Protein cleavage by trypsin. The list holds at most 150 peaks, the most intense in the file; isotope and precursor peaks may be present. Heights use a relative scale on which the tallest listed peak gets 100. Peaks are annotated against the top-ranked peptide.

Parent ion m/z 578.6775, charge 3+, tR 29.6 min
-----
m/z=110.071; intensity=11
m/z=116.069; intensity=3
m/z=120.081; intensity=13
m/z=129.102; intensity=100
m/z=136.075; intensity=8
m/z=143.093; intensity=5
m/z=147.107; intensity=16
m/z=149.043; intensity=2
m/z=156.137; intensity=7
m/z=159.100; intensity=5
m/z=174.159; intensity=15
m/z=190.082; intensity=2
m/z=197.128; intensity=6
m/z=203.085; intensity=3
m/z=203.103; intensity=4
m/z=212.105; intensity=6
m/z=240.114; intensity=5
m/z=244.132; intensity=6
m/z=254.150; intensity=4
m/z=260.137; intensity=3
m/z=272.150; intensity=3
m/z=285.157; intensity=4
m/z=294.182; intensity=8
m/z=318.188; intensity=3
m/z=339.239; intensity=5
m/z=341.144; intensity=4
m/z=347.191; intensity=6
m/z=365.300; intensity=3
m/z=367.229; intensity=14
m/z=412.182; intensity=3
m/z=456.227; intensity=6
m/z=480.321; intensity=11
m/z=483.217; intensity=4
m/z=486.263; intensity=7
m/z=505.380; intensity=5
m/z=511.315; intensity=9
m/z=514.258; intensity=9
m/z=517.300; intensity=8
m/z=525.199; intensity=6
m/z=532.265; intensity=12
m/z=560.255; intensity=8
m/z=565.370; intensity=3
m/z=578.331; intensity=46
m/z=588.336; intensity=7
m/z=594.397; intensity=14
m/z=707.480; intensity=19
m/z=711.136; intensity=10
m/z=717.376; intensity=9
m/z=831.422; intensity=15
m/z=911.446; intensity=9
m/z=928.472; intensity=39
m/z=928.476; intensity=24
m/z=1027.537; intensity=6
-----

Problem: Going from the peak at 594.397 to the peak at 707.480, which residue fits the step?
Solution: For a gap of 113.083, the match is leucine or isoleucine (L/I), with residue mass 113.084.

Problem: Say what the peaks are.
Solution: y3+ +AEK 347.191, y5+ +AV 517.300, y6+ +A 588.336, y7+ +E 717.376, y8+ +N 831.422, y9+ +P 928.472, y10+ +V 1027.537, b6+ 594.397, b7+ +I 707.480, y1-H2O+ 129.102, y9-NH3+ 911.446, y9-NH3++ 456.227, internal PVG 254.150, internal PNE 341.144, internal PNEA 412.182, internal PVGII 480.321, internal PNEAA 483.217

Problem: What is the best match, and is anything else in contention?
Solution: {"VKPVGIIVPNEAAVAEK": "99%"}

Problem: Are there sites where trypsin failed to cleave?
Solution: No.

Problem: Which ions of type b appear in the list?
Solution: b6 and b7.